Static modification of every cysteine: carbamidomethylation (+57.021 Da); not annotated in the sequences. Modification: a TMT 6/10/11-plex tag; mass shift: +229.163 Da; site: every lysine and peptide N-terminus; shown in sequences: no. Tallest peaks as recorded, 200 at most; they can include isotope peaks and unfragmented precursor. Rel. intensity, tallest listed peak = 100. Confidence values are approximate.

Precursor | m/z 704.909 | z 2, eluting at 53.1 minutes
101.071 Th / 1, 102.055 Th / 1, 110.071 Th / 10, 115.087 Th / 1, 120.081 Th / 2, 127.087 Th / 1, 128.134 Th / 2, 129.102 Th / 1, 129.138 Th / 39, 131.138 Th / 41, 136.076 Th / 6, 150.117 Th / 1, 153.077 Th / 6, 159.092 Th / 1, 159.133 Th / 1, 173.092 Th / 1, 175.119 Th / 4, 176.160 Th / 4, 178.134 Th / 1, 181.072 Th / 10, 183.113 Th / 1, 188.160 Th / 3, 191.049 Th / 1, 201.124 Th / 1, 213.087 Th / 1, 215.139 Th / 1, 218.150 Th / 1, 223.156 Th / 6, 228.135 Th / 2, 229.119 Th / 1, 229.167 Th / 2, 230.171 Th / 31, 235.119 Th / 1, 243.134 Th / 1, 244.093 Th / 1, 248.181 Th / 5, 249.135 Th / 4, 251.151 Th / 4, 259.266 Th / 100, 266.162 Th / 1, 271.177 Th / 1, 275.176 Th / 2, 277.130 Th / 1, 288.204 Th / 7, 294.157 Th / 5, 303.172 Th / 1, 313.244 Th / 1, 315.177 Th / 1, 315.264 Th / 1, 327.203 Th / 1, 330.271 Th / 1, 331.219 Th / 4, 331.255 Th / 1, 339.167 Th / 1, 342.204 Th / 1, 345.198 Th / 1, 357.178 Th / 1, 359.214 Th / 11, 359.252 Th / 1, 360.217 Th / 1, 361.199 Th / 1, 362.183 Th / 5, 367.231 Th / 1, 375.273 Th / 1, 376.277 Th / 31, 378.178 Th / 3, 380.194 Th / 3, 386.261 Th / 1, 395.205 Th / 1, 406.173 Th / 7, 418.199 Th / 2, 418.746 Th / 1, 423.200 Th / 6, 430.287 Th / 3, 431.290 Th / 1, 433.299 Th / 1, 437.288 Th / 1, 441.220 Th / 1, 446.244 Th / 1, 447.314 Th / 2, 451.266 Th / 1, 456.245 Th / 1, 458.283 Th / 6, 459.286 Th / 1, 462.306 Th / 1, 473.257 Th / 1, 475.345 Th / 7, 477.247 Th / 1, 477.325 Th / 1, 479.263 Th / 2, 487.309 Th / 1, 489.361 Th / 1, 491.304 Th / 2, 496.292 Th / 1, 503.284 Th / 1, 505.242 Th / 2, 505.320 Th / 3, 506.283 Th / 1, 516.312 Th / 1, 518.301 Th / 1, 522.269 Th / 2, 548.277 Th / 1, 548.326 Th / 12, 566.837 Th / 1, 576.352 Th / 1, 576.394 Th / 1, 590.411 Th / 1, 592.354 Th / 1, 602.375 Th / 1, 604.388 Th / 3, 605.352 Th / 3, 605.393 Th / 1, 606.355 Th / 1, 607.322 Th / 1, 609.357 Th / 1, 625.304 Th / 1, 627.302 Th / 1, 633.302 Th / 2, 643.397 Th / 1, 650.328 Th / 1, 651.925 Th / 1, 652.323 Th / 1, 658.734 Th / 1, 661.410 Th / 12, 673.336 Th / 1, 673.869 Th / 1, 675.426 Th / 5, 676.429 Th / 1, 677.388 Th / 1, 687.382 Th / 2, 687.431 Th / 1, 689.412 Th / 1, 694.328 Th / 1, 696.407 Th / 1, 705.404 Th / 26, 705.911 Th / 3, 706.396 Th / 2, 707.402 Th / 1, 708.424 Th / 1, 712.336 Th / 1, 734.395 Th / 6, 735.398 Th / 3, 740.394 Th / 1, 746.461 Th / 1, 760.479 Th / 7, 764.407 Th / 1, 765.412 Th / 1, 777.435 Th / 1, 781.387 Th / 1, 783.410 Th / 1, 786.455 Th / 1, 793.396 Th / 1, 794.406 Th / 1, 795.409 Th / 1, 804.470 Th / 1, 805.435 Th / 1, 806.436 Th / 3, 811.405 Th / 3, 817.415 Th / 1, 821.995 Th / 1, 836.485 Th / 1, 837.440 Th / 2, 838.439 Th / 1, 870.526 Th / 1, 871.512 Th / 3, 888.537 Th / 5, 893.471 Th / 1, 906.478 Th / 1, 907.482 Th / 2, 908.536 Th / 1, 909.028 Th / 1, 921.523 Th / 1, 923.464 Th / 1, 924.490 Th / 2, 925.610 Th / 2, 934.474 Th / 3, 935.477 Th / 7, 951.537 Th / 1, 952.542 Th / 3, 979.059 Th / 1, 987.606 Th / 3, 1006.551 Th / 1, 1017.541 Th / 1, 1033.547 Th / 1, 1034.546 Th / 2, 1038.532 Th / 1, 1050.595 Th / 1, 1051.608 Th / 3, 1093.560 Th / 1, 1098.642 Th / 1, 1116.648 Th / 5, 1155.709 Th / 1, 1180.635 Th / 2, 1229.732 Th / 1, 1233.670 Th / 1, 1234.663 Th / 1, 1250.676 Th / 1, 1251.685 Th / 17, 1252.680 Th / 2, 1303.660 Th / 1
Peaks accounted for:
- y1 +K, 376.28
- y2 +V, 475.35
- y3 +E, 604.39
- y4 +A, 675.43
- y5 +E, 804.47
- y6 +F, 951.54
- b1 +E, 359.21
- b2 +V, 458.28
- b3 +F, 605.35
- b4 +E, 734.40
- b5 +A, 805.44
- b6 +E, 934.47
- b7 +V, 1033.55
- y1-NH3, 359.25
- y5-H2O, 786.46
- a1, 331.22
- a2, 430.29
- a4, 706.40
- a5, 777.44
- a6, 906.48
- immonium E, 102.06
- immonium F, 120.08
- tag ion, 230.17
- tag reporter, 128.13
- tag reporter, 129.14
- tag reporter, 131.14
- b1 isotope, 360.22
- a2 isotope, 431.29
- b2 isotope, 459.29
- y3 isotope, 605.39
- b3 isotope, 606.36
- y4 isotope, 676.43
- a4 isotope, 707.40
- b4 isotope, 735.40
Putative peptide: EVFEAEVK - 99%
Chemical formula: C59[13C]8H107N11[15N]2O19
Calculated mass: 1407.8015 Da
Explained intensity: 34%
Backbone bonds with an ion: 7 of 7
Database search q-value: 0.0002
Taxon: Bacillus subtilis
Residues the ladder does not order: none

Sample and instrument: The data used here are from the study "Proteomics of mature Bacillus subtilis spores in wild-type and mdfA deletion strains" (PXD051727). Source organism: Bacillus subtilis PY79. The sample: strain: PY79; material: mature spores; extract: high pH reversed-phase peptide fraction; fraction: 2. Digestion enzyme: trypsin. For these measurements the instrument was Orbitrap Fusion.